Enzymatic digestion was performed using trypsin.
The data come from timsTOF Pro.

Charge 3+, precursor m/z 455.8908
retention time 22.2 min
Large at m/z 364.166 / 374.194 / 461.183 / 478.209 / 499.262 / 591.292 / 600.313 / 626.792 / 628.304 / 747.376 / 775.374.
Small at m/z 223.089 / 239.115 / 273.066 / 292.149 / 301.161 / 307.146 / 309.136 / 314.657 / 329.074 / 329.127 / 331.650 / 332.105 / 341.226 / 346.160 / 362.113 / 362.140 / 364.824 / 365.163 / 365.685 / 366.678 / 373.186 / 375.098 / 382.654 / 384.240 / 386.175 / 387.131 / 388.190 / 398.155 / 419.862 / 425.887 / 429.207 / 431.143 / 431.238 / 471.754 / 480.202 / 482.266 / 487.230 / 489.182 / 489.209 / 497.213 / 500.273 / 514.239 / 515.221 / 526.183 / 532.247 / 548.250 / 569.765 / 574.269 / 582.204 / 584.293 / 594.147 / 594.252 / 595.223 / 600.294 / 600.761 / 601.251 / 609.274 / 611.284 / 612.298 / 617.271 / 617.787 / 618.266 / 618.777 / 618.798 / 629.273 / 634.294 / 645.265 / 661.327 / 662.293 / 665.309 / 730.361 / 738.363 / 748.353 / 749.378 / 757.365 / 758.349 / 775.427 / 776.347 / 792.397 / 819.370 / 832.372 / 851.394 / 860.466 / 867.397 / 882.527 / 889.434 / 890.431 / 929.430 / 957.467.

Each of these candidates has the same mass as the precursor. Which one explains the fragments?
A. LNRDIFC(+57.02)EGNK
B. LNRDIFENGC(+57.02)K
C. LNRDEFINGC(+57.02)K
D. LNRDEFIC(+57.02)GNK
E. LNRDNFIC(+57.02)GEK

Candidate C: LNRDEFINGC(+57.02)K. b and y ion matches: 5 for A, 8 for B, 14 for C, 12 for D and 5 for E.

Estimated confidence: 0.99
Fragment assignments: 775.37 is b6 | 628.30 is b5 | 478.21 is y4 | 600.31 is a5 | 591.29 is y5 | 626.79 is y10 2+ | 747.38 is a6 | 499.26 is b4 | 364.17 is y3 | 461.18 is y4-NH3 | 515.22 is internal NRDE | 307.15 is y2 | 332.11 is internal NGC(+57.02) | 617.79 is y10-H2O 2+ | 738.36 is y6 | 757.37 is b6-H2O | 758.35 is b6-NH3 | 574.27 is y5-NH3 | 867.40 is y7 | 611.28 is b5-NH3 | 384.24 is b3 | 548.25 is internal RDEF | 388.19 is b6 2+ | 314.66 is b5 2+ | 569.77 is y9 2+